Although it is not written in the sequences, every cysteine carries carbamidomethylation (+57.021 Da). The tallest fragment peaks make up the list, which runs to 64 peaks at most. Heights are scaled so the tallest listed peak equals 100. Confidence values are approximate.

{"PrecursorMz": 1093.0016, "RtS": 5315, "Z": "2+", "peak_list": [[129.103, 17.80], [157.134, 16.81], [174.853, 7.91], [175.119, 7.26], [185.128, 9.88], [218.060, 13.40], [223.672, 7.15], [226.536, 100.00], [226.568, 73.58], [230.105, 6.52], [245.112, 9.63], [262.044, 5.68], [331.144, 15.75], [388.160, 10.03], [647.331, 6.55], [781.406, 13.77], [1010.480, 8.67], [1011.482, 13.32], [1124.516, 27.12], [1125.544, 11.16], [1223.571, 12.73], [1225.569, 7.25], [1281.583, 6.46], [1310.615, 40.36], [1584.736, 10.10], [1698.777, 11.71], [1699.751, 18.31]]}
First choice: CGLGVDCLSVNGGDIFSQMR
P(correct): 90%
Modifications: only the fixed ones
Chemical formula: C89H145N27O31S3
Calculated monoisotopic mass: 2183.9762 Da
Precursor error: +5.7 ppm
Intensity explained: 33%
Source protein: Amidohydrolase-related domain-containing protein (FOMPIDRAFT_85725, S8E1X4)
Observed mass: 2183.989 Da
Residues the ladder does not order: C1-G2, D6-L8, G12-D14, I15-M19
Marked peaks: 175.119 y1; 218.060 b2; 331.144 b3; 388.160 b4; 781.406 y6; 1010.480 y9; 1124.516 y10; 1223.571 y11; 1310.615 y12; 1698.777 y15

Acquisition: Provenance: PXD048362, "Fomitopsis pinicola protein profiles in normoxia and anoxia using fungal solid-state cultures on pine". The sample comes from Fomitopsis pinicola. The proteins underwent trypsin digestion. Which instrument? Orbitrap Exploris 480.